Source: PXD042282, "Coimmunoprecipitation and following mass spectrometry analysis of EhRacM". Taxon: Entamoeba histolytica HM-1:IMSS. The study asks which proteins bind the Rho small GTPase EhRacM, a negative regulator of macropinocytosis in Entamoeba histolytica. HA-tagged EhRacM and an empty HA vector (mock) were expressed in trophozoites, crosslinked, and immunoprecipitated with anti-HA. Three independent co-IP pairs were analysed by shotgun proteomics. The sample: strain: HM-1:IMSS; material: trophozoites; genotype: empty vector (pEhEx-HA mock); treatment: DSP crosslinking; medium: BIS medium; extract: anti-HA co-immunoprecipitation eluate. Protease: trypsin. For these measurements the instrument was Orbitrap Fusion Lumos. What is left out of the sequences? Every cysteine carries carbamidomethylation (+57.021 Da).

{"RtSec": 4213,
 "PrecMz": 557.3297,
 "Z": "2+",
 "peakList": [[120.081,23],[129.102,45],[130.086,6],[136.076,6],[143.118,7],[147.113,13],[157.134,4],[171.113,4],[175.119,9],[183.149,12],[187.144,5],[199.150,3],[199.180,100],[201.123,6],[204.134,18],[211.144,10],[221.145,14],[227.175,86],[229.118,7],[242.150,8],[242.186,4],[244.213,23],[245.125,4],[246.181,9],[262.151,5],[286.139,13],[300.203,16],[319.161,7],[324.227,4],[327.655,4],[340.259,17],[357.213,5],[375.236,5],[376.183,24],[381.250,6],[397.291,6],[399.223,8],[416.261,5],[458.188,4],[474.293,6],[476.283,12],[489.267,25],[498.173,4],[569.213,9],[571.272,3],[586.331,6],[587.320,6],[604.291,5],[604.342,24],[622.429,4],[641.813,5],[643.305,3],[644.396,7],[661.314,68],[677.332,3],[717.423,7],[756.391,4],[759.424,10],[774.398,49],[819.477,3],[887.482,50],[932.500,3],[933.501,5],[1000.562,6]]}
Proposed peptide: LLLIGDIGDGK (0.99)
PTMs: none
Calculated mass: 1112.6441 Da
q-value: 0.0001
Order not shown by the fragments: none
Annotation: {"y1": 147.113, "y2": 204.134, "y3": 319.161, "y4": 376.183, "y5": 489.267, "y6": 604.291, "y7": 661.314, "y8": 774.398, "y9": 887.482, "y10": 1000.562, "b2": 227.175, "b3": 340.259, "y1-H2O": 129.102, "y1-NH3": 130.086, "y7-H2O": 643.305, "y8-H2O": 756.391, "a2": 199.180, "internal IG-CO": 143.118, "internal IG": 171.113, "internal DI-CO": 201.123, "internal DI": 229.118, "internal IGD": 286.139, "internal LIGD": 399.223}
Another precursor seems to contribute: KIPIIGINTLQTISR, charge 3, m/z 556.35; its peaks: y1 175.119, b2 242.186, y2 262.151, y3 375.236, y4 476.283, y5 604.342, b6 622.429, y6 717.423